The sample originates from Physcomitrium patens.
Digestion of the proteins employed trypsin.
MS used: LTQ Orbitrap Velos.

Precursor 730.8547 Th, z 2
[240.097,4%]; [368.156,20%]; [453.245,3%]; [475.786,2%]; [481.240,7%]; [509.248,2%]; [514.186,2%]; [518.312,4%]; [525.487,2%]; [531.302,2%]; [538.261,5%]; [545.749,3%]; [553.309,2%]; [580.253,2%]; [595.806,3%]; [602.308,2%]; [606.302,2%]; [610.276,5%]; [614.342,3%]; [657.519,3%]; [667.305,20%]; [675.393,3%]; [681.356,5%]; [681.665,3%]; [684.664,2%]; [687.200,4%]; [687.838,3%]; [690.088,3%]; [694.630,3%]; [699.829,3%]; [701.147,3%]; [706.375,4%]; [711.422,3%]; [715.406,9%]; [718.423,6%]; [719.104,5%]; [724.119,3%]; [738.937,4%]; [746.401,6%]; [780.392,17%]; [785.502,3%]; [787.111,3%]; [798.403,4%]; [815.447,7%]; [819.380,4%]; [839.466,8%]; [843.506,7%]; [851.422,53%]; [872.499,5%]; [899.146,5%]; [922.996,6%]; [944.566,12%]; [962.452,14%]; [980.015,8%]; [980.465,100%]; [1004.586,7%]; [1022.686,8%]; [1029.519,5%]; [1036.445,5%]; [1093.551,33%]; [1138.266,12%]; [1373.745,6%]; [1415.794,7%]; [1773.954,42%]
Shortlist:
- (pyro)-QQQIEAIEESFR (99%)
Molecular formula: C63H97N17O23
Theoretical neutral mass: 1459.6943 Da
Cleavages seen: 7 of 11
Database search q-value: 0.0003
Source protein: Paf1 complex protein (LOC112291222, A0A7I4BX21)
Residues: 373-384
Taxon: Physcomitrium patens
Peak labels:
| m/z | ion |
|---|---|
| 240.097 | b2 |
| 368.156 | b3 |
| 453.245 | a4 |
| 481.240 | b4 |
| 538.261 | y4 |
| 602.308 | y10-H2O++ |
| 610.276 | b5 |
| 667.305 | y5 |
| 780.392 | y6 |
| 851.422 | y7 |
| 962.452 | y8-H2O |
| 980.465 | y8 |
| 1093.551 | y9 |